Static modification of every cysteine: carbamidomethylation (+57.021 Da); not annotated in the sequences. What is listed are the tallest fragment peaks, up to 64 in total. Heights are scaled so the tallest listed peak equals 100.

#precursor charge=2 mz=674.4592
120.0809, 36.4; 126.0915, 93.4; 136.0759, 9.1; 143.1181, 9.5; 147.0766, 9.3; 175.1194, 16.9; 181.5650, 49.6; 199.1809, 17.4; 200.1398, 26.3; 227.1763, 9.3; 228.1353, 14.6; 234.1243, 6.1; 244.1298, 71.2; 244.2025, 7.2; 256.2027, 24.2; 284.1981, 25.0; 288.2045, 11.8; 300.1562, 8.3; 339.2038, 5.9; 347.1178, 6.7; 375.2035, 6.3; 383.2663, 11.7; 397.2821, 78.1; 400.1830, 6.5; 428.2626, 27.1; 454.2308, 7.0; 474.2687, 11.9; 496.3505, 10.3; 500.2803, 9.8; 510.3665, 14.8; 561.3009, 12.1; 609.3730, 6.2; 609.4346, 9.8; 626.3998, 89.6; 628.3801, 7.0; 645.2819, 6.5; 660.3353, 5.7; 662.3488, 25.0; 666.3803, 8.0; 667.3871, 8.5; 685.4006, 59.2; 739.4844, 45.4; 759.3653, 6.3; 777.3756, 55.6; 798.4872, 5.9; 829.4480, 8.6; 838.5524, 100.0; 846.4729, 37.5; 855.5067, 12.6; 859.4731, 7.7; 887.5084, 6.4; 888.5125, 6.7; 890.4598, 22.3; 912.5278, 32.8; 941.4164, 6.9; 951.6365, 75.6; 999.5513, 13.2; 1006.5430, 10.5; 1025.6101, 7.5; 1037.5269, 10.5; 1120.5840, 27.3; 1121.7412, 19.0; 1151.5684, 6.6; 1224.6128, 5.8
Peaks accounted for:
- 126.0915: imm(K(ac)-17)
- 143.1181: imm(K(ac))
- 175.1194: y1
- 199.1809: a2
- 227.1763: b2
- 288.2045: y2
- 339.2038: PAK[+42.0106] internal
- 383.2663: K[+42.0106]IV internal
- 397.2821: b3
- 496.3505: LK[+42.0106]IV internal
- 510.3665: b4
- 609.3730: y5-17
- 609.4346: b5
- 626.3998: y5
- 739.4844: y6
- 838.5524: y7
- 951.6365: y8
- 1121.7412: y9
Proposed peptide: LLK[+42.0106]IVLPAK[+42.0106]LR
Match confidence: probable
Next best: none in contention
Mods: acetylation on K3 and acetylation on K9
Elemental formula: C65H118N16O14
Monoisotopic mass: 1346.9013 Da
Intensity explained: 44%

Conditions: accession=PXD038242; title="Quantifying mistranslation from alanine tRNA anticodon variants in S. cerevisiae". Material from Saccharomyces cerevisiae was analysed. Conditions of this sample: material: cells; medium: medium lacking leucine and uracil. Digestion: trypsin. MS2 spectra: HCD, acquired on Orbitrap Eclipse.